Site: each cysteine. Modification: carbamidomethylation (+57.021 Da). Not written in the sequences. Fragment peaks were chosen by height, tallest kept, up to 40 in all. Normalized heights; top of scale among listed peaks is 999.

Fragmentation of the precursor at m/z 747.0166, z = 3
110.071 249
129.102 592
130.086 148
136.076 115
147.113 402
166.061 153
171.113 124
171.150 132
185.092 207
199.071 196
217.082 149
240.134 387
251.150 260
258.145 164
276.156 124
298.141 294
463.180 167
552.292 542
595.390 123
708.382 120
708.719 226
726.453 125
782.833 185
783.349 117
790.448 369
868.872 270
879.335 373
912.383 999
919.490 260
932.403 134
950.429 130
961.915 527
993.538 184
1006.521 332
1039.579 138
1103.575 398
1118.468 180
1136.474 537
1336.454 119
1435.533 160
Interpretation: EKPSYDTEADPSEGLM(ox)NVLK
Conf.: 90%
Runners-up: n/a
Modifications: oxidation on M16
Elemental formula: C95H151N23O37S
Theoretical neutral mass: 2238.0362 Da
Intensity explained: 48%
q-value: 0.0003
Protein match: Calcyclin-binding protein (Cacybp, Q9CXW3)
Precursor neutral mass: 2238.028 Da
Order not fixed by the main ion series: E1-K2, P3-D10, G14-L19
Annotated peaks: 147.11 -> y1 +K, 790.45 -> y7, 919.49 -> y8 +E, 1006.52 -> y9 +S, 1103.58 -> y10 +P, 552.29 -> y10++, 258.15 -> b2 +EK, 1136.47 -> b10, 129.10 -> y1-H2O, 130.09 -> y1-NH3, 726.45 -> y7-CH4SO, 1039.58 -> y10-CH4SO, 240.13 -> b2-H2O, 932.40 -> b8-H2O, 1118.47 -> b10-H2O, 463.18 -> internal-PSYD, 136.08 -> immonium Y

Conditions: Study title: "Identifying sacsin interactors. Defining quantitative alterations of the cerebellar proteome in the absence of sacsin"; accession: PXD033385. The study covers Homo sapiens and Mus musculus. Conditions of this sample: strain: C57BL/6; material: cerebellum; genotype: wild type; extract: whole tissue lysate (8 M urea); method: Orbitrap Exploris 480. The digesting enzyme was trypsin. These are HCD spectra.